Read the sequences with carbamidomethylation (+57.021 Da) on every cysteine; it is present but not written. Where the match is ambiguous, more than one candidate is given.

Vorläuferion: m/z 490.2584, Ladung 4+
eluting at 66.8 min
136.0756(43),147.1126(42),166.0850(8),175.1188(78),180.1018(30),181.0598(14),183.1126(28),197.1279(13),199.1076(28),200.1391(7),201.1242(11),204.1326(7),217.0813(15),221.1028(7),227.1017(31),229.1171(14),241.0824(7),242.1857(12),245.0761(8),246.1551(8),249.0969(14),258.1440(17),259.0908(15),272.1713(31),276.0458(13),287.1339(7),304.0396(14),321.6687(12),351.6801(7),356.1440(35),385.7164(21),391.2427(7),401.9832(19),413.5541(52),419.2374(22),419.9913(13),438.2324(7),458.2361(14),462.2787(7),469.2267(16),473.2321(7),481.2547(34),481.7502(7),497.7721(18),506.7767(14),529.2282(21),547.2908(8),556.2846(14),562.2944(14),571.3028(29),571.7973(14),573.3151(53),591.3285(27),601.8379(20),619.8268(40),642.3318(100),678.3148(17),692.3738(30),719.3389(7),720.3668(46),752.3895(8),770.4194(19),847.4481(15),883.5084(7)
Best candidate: RVYATEPEELKPQQNR
Confidence: almost certain, 99%
Molecular formula: C84H136N26O28; Error: +1.4 ppm; Matched intensity: 59%; Bond coverage: 9 of 15; Residues whose order the peaks leave open: R1-Y3, A4-T5, P12-N15
Explained peaks:
136.0756(43) imm(Y),147.1126(42) ?,166.0850(8) ?,175.1188(78) y1,180.1018(30) ?,181.0598(14) ?,183.1126(28) ?,197.1279(13) ?,199.1076(28) internal-EP-CO,200.1391(7) ?,201.1242(11) ?,204.1326(7) ?,217.0813(15) ?,221.1028(7) ?,227.1017(31) internal-EP,229.1171(14) ?,241.0824(7) internal-EE-H2O,242.1857(12) internal-LK,245.0761(8) ?,246.1551(8) ?,249.0969(14) ?,258.1440(17) ?,259.0908(15) internal-EE,272.1713(31) ?,276.0458(13) ?,287.1339(7) ?,304.0396(14) ?,321.6687(12) y5²⁺,351.6801(7) b6-H2O²⁺,356.1440(35) internal-EPE,385.7164(21) y6²⁺,391.2427(7) a3,401.9832(19) ?,413.5541(52) y10³⁺,419.2374(22) b3,419.9913(13) ?,438.2324(7) ?,458.2361(14) ?,462.2787(7) ?,469.2267(16) internal-PEEL,473.2321(7) ?,481.2547(34) ?,481.7502(7) ?,497.7721(18) y8-H2O²⁺,506.7767(14) y8²⁺,529.2282(21) ?,547.2908(8) ?,556.2846(14) ?,562.2944(14) y9-H2O²⁺,571.3028(29) y9²⁺,571.7973(14) ?,573.3151(53) b5-H2O,591.3285(27) b5,601.8379(20) ?,619.8268(40) y10²⁺,642.3318(100) y5,678.3148(17) ?,692.3738(30) a6,719.3389(7) ?,720.3668(46) b6,752.3895(8) ?,770.4194(19) y6,847.4481(15) ?,883.5084(7) y7

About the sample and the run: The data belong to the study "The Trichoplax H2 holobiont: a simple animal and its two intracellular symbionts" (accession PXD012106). This sample is of Trichoplax sp. H2 origin. Conditions of this sample: material: whole animals. The sample was digested using trypsin. For these measurements the instrument was Q Exactive and fragmentation was done by HCD.